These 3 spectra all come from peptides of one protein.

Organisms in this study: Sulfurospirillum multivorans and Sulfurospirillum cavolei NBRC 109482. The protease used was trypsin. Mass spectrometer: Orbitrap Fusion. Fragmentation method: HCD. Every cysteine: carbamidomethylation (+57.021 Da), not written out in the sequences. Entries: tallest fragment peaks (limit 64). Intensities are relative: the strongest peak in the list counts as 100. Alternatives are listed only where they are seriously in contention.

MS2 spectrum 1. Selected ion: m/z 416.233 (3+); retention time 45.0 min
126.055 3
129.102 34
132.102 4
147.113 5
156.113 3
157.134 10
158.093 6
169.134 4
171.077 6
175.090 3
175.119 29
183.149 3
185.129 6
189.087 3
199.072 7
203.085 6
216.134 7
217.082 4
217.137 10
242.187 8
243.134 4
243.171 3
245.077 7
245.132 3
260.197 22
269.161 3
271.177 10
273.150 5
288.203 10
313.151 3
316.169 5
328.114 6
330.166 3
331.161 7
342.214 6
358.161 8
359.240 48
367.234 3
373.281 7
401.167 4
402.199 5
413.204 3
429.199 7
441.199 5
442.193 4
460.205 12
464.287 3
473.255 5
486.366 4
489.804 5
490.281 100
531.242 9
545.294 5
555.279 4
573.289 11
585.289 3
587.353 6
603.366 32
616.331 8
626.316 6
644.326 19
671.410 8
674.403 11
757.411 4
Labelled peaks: y1 +R at 175.12 | y2 +L at 288.20 | y3 +A at 359.24 | y4 +M at 490.28 | y5 +I at 603.37 | y6 +A at 674.40 | b2 +SK at 216.13 | b3 +D at 331.16 | b4 +E at 460.21 | b5 +I at 573.29 | b6 +A at 644.33 | b7 +I at 757.41 | y1-NH3 at 158.09 | y2-NH3 at 271.18 | y3-NH3 at 342.21 | y4-NH3 at 473.26 | b3-H2O at 313.15 | b4-H2O at 442.19 | b5-H2O at 555.28 | b6-H2O at 626.32 | a5 at 545.29 | a6 at 616.33 | internal IA-CO at 157.13 | internal MA-CO at 175.09 | internal IA at 185.13 | internal MA at 203.09 | internal DE-CO at 217.08 | internal IM-CO at 217.14 | internal EI at 243.13 | internal DE at 245.08 | internal IM at 245.13 | internal AIM at 316.17 | internal DEI at 358.16 | internal DEIA at 429.20
ID: SKDEIAIMALR [very strong, 99%]

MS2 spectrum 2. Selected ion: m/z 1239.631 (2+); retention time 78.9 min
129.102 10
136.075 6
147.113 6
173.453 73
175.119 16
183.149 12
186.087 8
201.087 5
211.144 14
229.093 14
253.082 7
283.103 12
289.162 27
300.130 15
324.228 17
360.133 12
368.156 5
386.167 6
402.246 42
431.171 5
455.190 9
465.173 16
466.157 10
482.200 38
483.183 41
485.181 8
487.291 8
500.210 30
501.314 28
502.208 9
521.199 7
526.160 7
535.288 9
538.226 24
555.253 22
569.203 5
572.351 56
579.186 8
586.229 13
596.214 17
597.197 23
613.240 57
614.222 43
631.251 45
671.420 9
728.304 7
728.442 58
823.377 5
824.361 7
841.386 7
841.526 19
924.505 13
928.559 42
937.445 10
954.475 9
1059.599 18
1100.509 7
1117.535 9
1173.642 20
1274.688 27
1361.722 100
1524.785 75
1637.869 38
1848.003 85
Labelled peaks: y1 +R at 175.12 | y2 +N at 289.16 | y3 +L at 402.25 | y4 +V at 501.31 | y5 +A at 572.35 | y6 +V at 671.42 | y7 +G at 728.44 | y8 +L at 841.53 | y9 +S at 928.56 | y10 +M at 1059.60 | y11 +N at 1173.64 | y12 +T at 1274.69 | y13 +S at 1361.72 | y14 +Y at 1524.79 | y15 +L at 1637.87 | y17 +PI at 1848.00 | y17 2+ at 924.51 | b2 +EA at 201.09 | b4 +AN at 386.17 | b5 +N at 500.21 | b6 +M at 631.25 | b7 +P at 728.30 | b8 +I at 841.39 | b9 +L at 954.48 | b10 +Y at 1117.54 | b4-H2O at 368.16 | b5-H2O at 482.20 | b5-NH3 at 483.18 | b6-H2O at 613.24 | b6-NH3 at 614.22 | b8-H2O at 823.38 | b8-NH3 at 824.36 | b9-NH3 at 937.45 | b10-NH3 at 1100.51 | internal PI-CO at 183.15 | internal AN at 186.09 | internal PI at 211.14 | internal NN at 229.09 | internal ANN at 300.13 | internal PIL at 324.23 | internal NNM at 360.13 | internal ANNM at 431.17 | internal PILY at 487.29 | Imm-Y at 136.08
ID: EAANNMPILYSTNMSLGVAVLNR [very strong, 99%]

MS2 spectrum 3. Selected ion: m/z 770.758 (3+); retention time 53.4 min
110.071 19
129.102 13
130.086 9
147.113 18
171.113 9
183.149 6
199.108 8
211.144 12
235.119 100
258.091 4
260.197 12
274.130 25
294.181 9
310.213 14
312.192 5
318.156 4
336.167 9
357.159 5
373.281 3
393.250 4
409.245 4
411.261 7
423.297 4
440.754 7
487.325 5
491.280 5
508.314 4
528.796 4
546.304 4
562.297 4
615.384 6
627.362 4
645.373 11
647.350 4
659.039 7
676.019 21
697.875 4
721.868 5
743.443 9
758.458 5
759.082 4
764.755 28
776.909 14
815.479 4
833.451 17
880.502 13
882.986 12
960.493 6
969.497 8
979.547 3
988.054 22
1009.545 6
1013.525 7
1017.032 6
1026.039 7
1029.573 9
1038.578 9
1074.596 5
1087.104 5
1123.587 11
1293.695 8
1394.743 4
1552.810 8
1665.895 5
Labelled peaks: y1 +K at 147.11 | y2 +L at 260.20 | y3 +L at 373.28 | y4 +N at 487.33 | y5 +Q at 615.38 | y6 +Q at 743.44 | y7 +H at 880.50 | y7 2+ at 440.75 | y8 +E at 1009.55 | y9 +N at 1123.59 | y9 2+ at 562.30 | y11 +GL at 1293.70 | y11 2+ at 647.35 | y12 +T at 1394.74 | y12 2+ at 697.88 | y14 +GT at 1552.81 | y14 2+ at 776.91 | y15 +I at 1665.90 | y15 2+ at 833.45 | y16 2+ +V at 882.99 | y18 2+ +PL at 988.05 | y18 3+ at 659.04 | y19 2+ +T at 1038.58 | y20 2+ +P at 1087.10 | b2 +HP at 235.12 | b3 +T at 336.17 | b5 +PL at 546.30 | b6 +V at 645.37 | b7 +I at 758.46 | b8 +G at 815.48 | b11 +TTG at 1074.60 | b18 2+ at 969.50 | b19 2+ +L at 1026.04 | y1-H2O at 129.10 | y1-NH3 at 130.09 | y18-NH3 2+ at 979.55 | y19-H2O 2+ at 1029.57 | b3-H2O at 318.16 | b6-H2O at 627.36 | b11-H2O 2+ at 528.80 | b18-H2O 2+ at 960.49 | b19-H2O 2+ at 1017.03 | precursor-H2O 3+ at 764.76 | internal IG at 171.11 | internal PL-CO at 183.15 | internal PT at 199.11 | internal PL at 211.14 | internal TPL-H2O at 294.18 | internal PLV at 310.21 | internal TPL at 312.19 | internal PTPL at 409.25 | internal TPLV at 411.26 | internal PLVI at 423.30 | internal PTPLV at 508.31 | Imm-H at 110.07
ID: HPTPLVIGTTGLNEHQQNLLK [very strong, 99%]

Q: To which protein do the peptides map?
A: 4-hydroxy-tetrahydrodipicolinate reductase (dapB, A0AA86AL77, Sulfurospirillum multivorans).

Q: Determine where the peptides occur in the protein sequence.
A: HPTPLVIGTTGLNEHQQNLLK (65-85), EAANNMPILYSTNMSLGVAVLNR (86-108), SKDEIAIMALR (171-181).

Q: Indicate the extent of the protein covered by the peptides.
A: 23% of the protein: 55 of 239 residues.